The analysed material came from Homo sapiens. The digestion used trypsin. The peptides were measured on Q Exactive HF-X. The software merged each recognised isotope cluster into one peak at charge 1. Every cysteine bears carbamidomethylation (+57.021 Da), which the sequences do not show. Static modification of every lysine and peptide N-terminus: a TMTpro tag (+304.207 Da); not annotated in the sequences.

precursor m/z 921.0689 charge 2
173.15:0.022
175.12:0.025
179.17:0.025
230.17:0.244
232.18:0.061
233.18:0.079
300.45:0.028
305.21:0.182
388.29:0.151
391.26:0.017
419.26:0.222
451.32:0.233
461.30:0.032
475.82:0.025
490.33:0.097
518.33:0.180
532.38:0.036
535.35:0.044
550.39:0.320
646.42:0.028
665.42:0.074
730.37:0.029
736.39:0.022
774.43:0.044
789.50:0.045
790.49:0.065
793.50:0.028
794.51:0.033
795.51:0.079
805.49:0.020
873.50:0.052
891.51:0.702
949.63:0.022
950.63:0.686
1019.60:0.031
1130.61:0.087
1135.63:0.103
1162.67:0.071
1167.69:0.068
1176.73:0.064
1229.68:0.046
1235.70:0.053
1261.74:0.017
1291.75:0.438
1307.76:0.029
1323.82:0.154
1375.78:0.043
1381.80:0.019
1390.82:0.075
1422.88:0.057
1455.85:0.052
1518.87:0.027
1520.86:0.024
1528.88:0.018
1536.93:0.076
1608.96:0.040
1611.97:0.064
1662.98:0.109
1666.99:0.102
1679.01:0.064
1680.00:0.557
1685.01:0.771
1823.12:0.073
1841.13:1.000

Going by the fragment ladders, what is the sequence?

The precursor appears at m/z 921.0689 with charge 2+; its neutral mass is 1840.123 Da.

Starting from water plus a proton (19.018), the y series reads from the C-terminus:
y1 451.32: +432.30 = K(+304.21)
y2 550.39: +99.07 = V
y3 665.42: +115.03 = D
y5 891.51: +226.09 = maybe E + P; order not shown
y6 1323.82: +432.31 = K(+304.21)
y7 1422.88: +99.06 = V
Step from the last y ion to MH+: 418.25 = N with the terminal +304.21

b series from the N-terminal end, starting value H+ (1.007):
b1 419.26: +418.25 = N with the terminal +304.21
b2 518.33: +99.07 = V
b3 950.63: +432.30 = K(+304.21)
b5 1176.73: +226.10 = maybe E + P; order not shown
b6 1291.75: +115.02 = D
b7 1390.82: +99.07 = V
Gap from the last b ion to MH+ - H2O: 432.30 = K(+304.21)

That gives NVK(226.10 Da)DVK; these steps do not settle the rest.

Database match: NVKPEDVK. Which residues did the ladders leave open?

Gap 226.10 -> PE (226.095)
Whole peptide: calculated 1840.124 Da, measured 1840.123.

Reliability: 0.99
Assignments:
ion	m/z
y1	451.32
y2	550.39
y3	665.42
y5	891.51
y6	1323.82
y7	1422.88
b1	419.26
b2	518.33
b3	950.63
b5	1176.73
b6	1291.75
b7	1390.82
y2-H2O	532.38
y5-H2O	873.50
a1	391.26
a2	490.33
parent	1841.13
int. KPED	774.43
intact tag	305.21